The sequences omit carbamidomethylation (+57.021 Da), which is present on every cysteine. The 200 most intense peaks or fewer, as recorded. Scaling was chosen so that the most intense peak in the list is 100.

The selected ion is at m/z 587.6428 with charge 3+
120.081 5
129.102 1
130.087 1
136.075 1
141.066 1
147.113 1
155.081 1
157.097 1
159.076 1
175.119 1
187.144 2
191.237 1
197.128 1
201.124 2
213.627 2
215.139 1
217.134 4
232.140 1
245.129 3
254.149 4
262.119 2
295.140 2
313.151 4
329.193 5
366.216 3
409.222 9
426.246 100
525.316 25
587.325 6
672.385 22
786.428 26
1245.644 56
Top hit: GTLPFPSQFNFVPPGR
P(correct): 0.90
Molecular formula: C84H121N21O21
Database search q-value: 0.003
Specificity: one end was not made by the enzyme
Residues whose order the peaks leave open: G1-T2, L3-F5, P6-F9
Identified fragments:
120.081  imm. F
141.066  b2-18
155.081  int. PG
159.076  b2
175.119  y1
187.144  int. TL-28
197.128  int. VP
213.627  y4^2
215.139  int. TL
217.134  int. PF-28
232.140  y2
245.129  int. PF
254.149  b3-18
262.119  int. FN
295.140  int. PSQ-18
313.151  int. PSQ
329.193  y3
409.222  y4-17
426.246  y4
525.316  y5
672.385  y6
786.428  y7
1245.644  y11

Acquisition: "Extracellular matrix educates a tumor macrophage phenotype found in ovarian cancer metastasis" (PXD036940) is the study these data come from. The sample is from Homo sapiens. The study asks whether the tumor extracellular matrix directly educates tumor-associated macrophage phenotypes in ovarian cancer omental metastasis. Patient metastatic tissues were decellularized, and their ECM composition was profiled by ECM-focused proteomics; these profiles were grouped into ECM composition groups and related to disease score and immune cell counts. Monocytes were then cultured on the decellularized tissues. Conditions of this sample: clinical group: ovarian cancer metastasis; extract: ECM enrichment, urea solubilization, trypsin digest. Proteins were subjected to digestion with trypsin. Which instrument? Q Exactive.